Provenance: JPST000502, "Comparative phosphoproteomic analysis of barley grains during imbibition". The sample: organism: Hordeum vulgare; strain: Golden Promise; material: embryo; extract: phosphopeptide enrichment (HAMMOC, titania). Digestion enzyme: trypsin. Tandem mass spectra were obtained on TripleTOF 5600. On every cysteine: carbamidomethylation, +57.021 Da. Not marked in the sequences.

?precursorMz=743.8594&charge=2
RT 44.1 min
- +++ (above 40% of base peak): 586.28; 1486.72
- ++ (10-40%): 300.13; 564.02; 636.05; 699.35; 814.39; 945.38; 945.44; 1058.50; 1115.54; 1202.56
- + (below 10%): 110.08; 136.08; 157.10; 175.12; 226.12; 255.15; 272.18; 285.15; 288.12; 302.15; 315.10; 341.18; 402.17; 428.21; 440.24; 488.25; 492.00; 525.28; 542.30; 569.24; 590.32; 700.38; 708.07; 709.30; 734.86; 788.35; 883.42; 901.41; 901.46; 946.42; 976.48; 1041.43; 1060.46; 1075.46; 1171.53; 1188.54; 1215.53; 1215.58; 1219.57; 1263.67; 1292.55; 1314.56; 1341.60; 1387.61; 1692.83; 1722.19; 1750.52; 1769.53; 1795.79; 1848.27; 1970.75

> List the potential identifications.
VGQSGLMDLPGCPR
Est. probability: 0.99

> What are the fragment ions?
1486.72: precursor
586.28: y5
699.35: y6
814.39: y7
1202.56: y11
945.44: y8
1115.54: y10
1058.50: y9
542.30: b6
734.86: precursor-H2O(2+)
901.46: b9
788.35: b8
157.10: b2
272.18: y2
285.15: b3
255.15: y2-NH3
883.42: b9-H2O
175.12: y1
1215.53: b12

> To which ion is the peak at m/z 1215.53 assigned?
The peak at m/z 1215.53 is b12: the first 12 residues (VGQSGLMDLPGC), charge 1+.

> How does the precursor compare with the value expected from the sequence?
-1.7 ppm, based on a calculated m/z of 743.8607.